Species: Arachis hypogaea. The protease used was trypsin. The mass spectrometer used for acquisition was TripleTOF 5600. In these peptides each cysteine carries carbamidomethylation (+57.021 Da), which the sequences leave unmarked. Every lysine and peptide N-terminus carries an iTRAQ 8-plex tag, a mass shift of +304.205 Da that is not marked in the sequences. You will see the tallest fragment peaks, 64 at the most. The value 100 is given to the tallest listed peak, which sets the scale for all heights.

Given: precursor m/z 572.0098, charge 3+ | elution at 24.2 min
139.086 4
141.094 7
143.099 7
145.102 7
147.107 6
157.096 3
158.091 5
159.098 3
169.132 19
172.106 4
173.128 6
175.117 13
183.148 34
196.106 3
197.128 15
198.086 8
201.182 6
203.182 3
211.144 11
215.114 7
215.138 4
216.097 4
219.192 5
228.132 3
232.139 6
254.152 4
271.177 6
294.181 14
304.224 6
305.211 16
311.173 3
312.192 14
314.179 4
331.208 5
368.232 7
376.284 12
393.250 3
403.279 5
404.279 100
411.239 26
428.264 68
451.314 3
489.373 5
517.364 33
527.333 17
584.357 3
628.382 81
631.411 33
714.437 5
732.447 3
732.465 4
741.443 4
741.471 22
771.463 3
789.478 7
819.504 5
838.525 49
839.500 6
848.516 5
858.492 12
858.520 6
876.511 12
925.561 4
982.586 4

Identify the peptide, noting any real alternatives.
VLNTGSPITVPVGR (confidence 99%)

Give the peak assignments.
404.279 (b1); 628.382 (y6); 428.264 (y4); 838.525 (y8); 631.411 (b3); 517.364 (b2); 411.239 (y4-NH3); 741.471 (y7); 169.132 (internal VP-CO); 527.333 (y5); 197.128 (internal VP); 294.181 (internal PIT-H2O); 312.192 (internal PIT); 175.117 (y1); 858.492 (b6-H2O); 876.511 (b6); 376.284 (a1); 211.144 (internal PI); 198.086 (internal NT-H2O); 789.478 (b5); 215.114 (y2-NH3); 232.139 (y2); 714.437 (b4-H2O); 331.208 (y3); 848.516 (a6); 489.373 (a2); 158.091 (y1-NH3); 216.097 (internal NT); 982.586 (y10); 254.152 (internal PVG); 925.561 (y9); 215.138 (internal IT); 314.179 (y3-NH3); 732.447 (b4); 771.463 (b5-H2O)

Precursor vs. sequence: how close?
Calculated m/z 572.0103 implies an error of -0.9 ppm.

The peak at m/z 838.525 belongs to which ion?
The signal at m/z 838.525 corresponds to y8, namely the last 8 residues (PITVPVGR), charge 1+.

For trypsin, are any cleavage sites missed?
No, none.